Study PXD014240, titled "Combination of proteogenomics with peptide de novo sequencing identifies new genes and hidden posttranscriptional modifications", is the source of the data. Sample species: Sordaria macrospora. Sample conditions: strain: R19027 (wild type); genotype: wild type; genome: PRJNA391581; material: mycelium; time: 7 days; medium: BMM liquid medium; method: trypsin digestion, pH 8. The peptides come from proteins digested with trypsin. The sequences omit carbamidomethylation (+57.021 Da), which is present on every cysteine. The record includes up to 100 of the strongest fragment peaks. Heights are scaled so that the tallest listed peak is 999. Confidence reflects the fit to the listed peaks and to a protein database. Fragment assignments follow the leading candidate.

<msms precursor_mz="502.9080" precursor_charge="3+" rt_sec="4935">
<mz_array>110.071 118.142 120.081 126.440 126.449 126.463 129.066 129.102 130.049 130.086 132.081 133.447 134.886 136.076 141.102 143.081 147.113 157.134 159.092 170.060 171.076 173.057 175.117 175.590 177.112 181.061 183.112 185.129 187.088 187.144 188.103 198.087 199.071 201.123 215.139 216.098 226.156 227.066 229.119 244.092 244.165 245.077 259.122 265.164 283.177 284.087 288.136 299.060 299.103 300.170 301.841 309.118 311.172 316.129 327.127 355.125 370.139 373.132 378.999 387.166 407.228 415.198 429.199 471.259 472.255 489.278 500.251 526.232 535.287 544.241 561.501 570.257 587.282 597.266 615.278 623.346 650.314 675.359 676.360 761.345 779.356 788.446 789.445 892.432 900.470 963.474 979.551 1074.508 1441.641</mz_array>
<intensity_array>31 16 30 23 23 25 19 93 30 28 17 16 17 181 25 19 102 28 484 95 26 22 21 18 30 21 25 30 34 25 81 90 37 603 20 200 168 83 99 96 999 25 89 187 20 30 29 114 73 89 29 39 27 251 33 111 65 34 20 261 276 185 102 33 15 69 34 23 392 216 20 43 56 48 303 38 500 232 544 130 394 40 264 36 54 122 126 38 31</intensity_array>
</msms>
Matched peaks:
mz,ion
147.113,y1
244.165,y2
407.228,y3
535.287,y5
650.314,y6
779.356,y7
892.432,y8
963.474,y9
229.119,b2
415.198,b3
544.241,b4
615.278,b5
129.102,y1-H2O
130.086,y1-NH3
226.156,y2-H2O
761.345,y7-H2O
1074.508,y10-H2O
526.232,b4-H2O
597.266,b5-H2O
201.123,a2
587.282,a5
129.066,int. GA
157.134,int. AI-CO
173.057,int. N[+0.9840]G
185.129,int. AI
227.066,int. EN[+0.9840]-H2O
244.092,int. N[+0.9840]GA
245.077,int. EN[+0.9840]
288.136,int. WE-CO
300.170,int. LW
316.129,int. WE
387.166,int. WEA
429.199,int. AIEN[+0.9840]
500.251,int. LWEA
136.076,imm. Y
159.092,imm. W
Proposed sequence: DLWEAIEN[+0.9840]GAYPK, 0.99
Chemical formula: C69H99N15O23 | Calculated monoisotopic mass: 1505.7038 Da | Intensity explained: 66% | Cleavages seen: 10 of 12 | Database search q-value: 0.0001 | From protein: Catalase (SMACR_04557, A0A8S8ZIV8) | Position in protein: 314-326 | Species: Sordaria macrospora | Order not shown by the fragments: D1-L2, G9-A10